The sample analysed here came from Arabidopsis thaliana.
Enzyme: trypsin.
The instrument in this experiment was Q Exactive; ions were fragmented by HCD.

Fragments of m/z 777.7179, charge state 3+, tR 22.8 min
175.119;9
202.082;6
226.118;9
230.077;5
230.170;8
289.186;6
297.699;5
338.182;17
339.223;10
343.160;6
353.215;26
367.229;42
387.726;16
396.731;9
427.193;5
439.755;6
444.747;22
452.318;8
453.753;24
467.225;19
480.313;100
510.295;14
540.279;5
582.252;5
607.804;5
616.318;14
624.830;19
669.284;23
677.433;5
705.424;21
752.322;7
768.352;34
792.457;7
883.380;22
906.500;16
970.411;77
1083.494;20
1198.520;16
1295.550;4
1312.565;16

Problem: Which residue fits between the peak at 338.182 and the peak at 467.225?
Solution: Difference 129.043, in line with glutamate (E) (residue mass 129.043).

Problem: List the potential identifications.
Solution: [+229.1629]-HLPQSNLNDISDVSDEYR, near certain

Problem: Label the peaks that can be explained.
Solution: 480.313 (b2), 970.411 (y8), 367.229 (b1), 768.352 (y6), 353.215 (b4++), 453.753 (b6++), 669.284 (y5), 444.747 (b6-H2O++), 883.380 (y7), 705.424 (b4), 1083.494 (y9), 624.830 (b9++), 467.225 (y3), 338.182 (y2), 1198.520 (y10), 1312.565 (y11), 906.500 (b6), 387.726 (b5-H2O++), 616.318 (b9-NH3++), 510.295 (b7++), 396.731 (b5++), 226.118 (PQ internal), 175.119 (y1), 452.318 (a2), 230.170 (whole tag), 792.457 (b5), 343.160 (LND internal), 289.186 (b3++), 202.082 (SN internal), 427.193 (PQSN internal), 230.077 (ND internal), 582.252 (y4), 677.433 (a4), 540.279 (PQSNL internal)

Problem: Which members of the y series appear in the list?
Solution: y1, y2, y3, y4, y5, y6, y7, y8, y9, y10 and y11.

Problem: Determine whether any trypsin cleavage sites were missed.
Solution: No site was missed.